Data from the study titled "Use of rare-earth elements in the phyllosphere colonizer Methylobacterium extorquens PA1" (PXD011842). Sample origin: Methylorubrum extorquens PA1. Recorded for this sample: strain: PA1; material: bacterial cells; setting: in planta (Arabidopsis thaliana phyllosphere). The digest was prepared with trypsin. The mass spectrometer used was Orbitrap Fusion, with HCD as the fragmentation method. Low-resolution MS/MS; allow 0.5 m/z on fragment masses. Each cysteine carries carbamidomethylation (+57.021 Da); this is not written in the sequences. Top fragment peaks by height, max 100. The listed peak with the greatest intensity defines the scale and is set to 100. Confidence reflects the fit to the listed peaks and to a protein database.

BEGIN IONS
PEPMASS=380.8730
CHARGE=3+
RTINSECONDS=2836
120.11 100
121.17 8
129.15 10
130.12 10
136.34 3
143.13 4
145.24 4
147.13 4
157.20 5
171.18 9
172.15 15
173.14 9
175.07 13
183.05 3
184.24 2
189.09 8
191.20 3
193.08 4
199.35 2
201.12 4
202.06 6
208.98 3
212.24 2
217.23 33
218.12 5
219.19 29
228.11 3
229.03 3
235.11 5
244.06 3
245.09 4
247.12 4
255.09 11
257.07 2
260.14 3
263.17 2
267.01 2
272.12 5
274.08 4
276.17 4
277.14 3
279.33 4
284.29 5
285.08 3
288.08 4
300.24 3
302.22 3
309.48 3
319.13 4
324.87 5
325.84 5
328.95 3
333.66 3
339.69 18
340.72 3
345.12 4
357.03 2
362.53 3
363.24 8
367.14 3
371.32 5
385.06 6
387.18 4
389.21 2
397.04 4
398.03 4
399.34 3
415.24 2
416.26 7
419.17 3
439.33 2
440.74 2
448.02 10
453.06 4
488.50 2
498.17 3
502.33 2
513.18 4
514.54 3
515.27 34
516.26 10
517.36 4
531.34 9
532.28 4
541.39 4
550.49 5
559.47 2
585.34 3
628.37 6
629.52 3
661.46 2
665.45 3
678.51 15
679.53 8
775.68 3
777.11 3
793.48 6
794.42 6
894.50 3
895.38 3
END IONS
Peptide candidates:
#1 FVTDFDRLK, probability 0.99
Modified residues: none | Molecular formula: C53H81N13O15 | Calculated monoisotopic mass: 1139.5975 Da | Intensity explained: 38% | Bond coverage: 7 of 8 | Observed mass: 1139.597 Da | Order not fixed by the main ion series: F1-V2
Fragment matches:
immonium F: 120.11
y1-H2O: 129.15
y1: 147.13
y4-H2O³⁺ or y4-NH3³⁺: 172.15
a2: 219.19
b2: 247.12
y2: 260.14
y5²⁺: 339.69
b6²⁺: 363.24
y3: 416.26
y7²⁺: 448.02
y4: 531.34
y5: 678.51
y5 iso1: 679.53
y6: 793.48
y7: 894.50